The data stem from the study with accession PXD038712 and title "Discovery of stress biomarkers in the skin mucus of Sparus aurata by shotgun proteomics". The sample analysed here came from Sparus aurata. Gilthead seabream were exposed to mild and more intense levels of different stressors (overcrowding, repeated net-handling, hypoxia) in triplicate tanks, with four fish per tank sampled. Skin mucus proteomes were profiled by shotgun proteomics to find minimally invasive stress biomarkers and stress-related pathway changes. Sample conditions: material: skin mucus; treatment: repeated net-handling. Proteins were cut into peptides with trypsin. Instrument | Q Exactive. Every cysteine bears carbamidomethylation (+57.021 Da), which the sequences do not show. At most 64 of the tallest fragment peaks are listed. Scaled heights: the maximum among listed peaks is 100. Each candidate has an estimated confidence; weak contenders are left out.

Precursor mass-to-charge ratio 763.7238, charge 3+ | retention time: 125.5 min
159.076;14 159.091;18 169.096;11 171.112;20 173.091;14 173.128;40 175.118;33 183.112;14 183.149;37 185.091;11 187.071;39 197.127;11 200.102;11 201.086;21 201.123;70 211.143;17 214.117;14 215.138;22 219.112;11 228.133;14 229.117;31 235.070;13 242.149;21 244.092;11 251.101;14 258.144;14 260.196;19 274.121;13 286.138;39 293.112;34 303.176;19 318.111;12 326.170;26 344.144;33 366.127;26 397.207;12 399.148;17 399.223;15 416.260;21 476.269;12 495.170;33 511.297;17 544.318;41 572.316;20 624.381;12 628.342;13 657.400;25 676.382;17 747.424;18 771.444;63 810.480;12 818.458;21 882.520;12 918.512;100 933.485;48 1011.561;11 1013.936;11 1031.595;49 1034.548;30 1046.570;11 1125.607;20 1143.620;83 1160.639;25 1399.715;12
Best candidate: GEVLCSVTTAQPLDAASLSELK - near certain, 99%
Chemical formula: C97H165N25O36S
Intensity explained: 28%
Backbone bonds with an ion: 11 of 21
Observed mass: 2288.150 Da
Ion assignments:
159.076;14[a2+] 159.091;18[?] 169.096;11[?] 171.112;20[?] 173.091;14[?] 173.128;40[?] 175.118;33[?] 183.112;14[?] 183.149;37[?] 185.091;11[?] 187.071;39[b2+] 197.127;11[?] 200.102;11[?] 201.086;21[?] 201.123;70[?] 211.143;17[?] 214.117;14[?] 215.138;22[?] 219.112;11[?] 228.133;14[?] 229.117;31[?] 235.070;13[?] 242.149;21[?] 244.092;11[?] 251.101;14[?] 258.144;14[a3+] 260.196;19[y2+] 274.121;13[?] 286.138;39[b3+] 293.112;34[?] 303.176;19[?] 318.111;12[?] 326.170;26[int. PLD] 344.144;33[?] 366.127;26[?] 397.207;12[int. PLDA] 399.148;17[?] 399.223;15[b4+] 416.260;21[?] 476.269;12[y4+] 495.170;33[?] 511.297;17[?] 544.318;41[?] 572.316;20[y11++] 624.381;12[?] 628.342;13[?] 657.400;25[?] 676.382;17[y6+] 747.424;18[y7+] 771.444;63[?] 810.480;12[?] 818.458;21[y8+] 882.520;12[?] 918.512;100[?] 933.485;48[y9+] 1011.561;11[?] 1013.936;11[?] 1031.595;49[?] 1034.548;30[?] 1046.570;11[y10+] 1125.607;20[y11-H2O+] 1143.620;83[y11+] 1160.639;25[?] 1399.715;12[?]
Probably co-isolated: VEDMAELTCLNEASVLHNLK (3+, m/z 762.71): 229.117 [b2+]; 344.144 [b3+]; 511.297 [y4+]; 624.381 [y5+]; 810.480 [y7+]